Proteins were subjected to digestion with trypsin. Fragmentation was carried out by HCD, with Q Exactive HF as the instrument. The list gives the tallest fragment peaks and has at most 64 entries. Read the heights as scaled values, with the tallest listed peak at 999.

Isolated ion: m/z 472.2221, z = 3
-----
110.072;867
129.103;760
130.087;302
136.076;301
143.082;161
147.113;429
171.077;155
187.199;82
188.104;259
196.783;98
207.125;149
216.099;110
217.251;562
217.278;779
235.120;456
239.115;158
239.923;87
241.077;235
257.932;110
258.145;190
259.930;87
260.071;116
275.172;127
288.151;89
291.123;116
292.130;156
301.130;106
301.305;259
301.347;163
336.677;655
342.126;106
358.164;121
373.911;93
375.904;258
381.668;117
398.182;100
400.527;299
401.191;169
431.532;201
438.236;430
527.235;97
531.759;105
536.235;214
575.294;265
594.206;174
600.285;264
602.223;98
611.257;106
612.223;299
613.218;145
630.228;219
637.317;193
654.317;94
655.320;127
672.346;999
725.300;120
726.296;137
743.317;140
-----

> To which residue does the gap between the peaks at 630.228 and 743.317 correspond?
The gap comes to 113.089. The residue that fits is leucine or isoleucine (L/I), residue mass 113.084.

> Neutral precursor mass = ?
1413.644 Da, obtained as 3 × (m/z − 1.00728).

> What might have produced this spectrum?
NTHCSSLPHYQK [99%]

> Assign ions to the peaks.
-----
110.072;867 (imm. H)
129.103;760 (y1-H2O)
130.087;302 (y1-NH3)
136.076;301 (imm. Y)
143.082;161 (none)
147.113;429 (y1)
171.077;155 (none)
187.199;82 (none)
188.104;259 (a2)
196.783;98 (none)
207.125;149 (int. PH-CO)
216.099;110 (b2)
217.251;562 (none)
217.278;779 (none)
235.120;456 (int. PH)
239.115;158 (int. TH)
239.923;87 (none)
241.077;235 (int. HC)
257.932;110 (none)
258.145;190 (y2-NH3)
259.930;87 (none)
260.071;116 (none)
275.172;127 (y2)
288.151;89 (y4++)
291.123;116 (none)
292.130;156 (int. YQ)
301.130;106 (int. HY)
301.305;259 (none)
301.347;163 (none)
336.677;655 (y5++)
342.126;106 (int. THC)
358.164;121 (none)
373.911;93 (none)
375.904;258 (none)
381.668;117 (none)
398.182;100 (int. PHY)
400.527;299 (y10+++)
401.191;169 (none)
431.532;201 (none)
438.236;430 (y3)
527.235;97 (none)
531.759;105 (y9++)
536.235;214 (none)
575.294;265 (y4)
594.206;174 (none)
600.285;264 (y10++)
602.223;98 (none)
611.257;106 (none)
612.223;299 (b6-H2O)
613.218;145 (none)
630.228;219 (b6)
637.317;193 (none)
654.317;94 (none)
655.320;127 (y5-NH3)
672.346;999 (y5)
725.300;120 (b7-H2O)
726.296;137 (b7-NH3)
743.317;140 (b7)
-----